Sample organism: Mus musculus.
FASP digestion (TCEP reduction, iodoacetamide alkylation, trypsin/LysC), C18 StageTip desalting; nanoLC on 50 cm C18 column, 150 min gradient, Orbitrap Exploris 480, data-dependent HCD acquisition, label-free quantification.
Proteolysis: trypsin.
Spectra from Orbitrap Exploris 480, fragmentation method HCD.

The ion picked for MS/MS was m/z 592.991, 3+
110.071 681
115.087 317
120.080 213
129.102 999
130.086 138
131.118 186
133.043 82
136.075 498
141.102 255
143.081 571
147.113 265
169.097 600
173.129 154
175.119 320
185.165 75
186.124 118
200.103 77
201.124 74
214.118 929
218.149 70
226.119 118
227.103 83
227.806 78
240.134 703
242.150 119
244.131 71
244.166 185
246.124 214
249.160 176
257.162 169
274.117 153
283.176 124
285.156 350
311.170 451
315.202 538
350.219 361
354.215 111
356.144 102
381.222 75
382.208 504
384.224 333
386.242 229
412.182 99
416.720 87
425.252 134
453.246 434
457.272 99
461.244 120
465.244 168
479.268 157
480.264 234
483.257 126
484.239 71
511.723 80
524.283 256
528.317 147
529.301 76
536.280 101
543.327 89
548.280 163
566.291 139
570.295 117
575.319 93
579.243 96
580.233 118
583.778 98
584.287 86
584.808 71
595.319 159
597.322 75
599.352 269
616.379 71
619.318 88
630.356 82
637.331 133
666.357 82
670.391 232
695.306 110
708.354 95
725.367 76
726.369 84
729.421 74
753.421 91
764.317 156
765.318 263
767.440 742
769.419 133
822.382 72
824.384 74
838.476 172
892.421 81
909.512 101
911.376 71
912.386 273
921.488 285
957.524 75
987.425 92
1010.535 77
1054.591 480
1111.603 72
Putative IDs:
1. AAAAPAAAATTAAPAAAAAPAK	firm
Molecular formula: C77H129N23O25 | Calculated monoisotopic mass: 1775.9530 Da | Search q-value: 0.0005 | Specificity: one end was not made by the enzyme | Residues the ladder does not order: none
Assignments:
- y1-H2O, 129.10
- b3, 214.12
- y9, 767.44
- internal AAP, 240.13
- b2, 143.08
- y3, 315.20
- b5, 382.21
- internal AAAP, 311.17
- b6, 453.25
- b4, 285.16
- y9++, 384.22
- a2, 115.09
- b12-H2O, 921.49
- y7, 599.35
- y1, 147.11
- b7, 524.28
- y8, 670.39
- y4, 386.24
- y10, 838.48
- a4, 257.16
- b8, 595.32
- y6, 528.32
- y1-NH3, 130.09
- a6, 425.25
- internal PAAAAT, 483.26
- a3, 186.12
- internal AAT-H2O, 226.12
- a5, 354.22
- y11, 909.51
- y5, 457.27
- b9, 666.36
- b13, 1010.54
- y2-NH3, 201.12
- y13, 1111.60
- internal AAT, 244.13
- y2, 218.15